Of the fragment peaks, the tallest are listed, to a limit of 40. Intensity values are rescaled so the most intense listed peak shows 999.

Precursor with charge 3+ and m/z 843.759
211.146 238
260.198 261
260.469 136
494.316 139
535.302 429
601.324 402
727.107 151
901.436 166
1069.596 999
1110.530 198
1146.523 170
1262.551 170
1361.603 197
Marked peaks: 211.146 -> internal PL | 260.198 -> y2 | 535.302 -> y10++ | 601.324 -> y5 | 1069.596 -> y10 | 1110.530 -> y20++
Candidates: {"VPLLFSDEEDSEVPSGVKPEDLK": "low"}
Measured neutral mass: 2528.255 Da

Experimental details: The sample originates from Mus musculus. Proteolysis: trypsin. MS2 spectra: HCD, acquired on Orbitrap Exploris 480.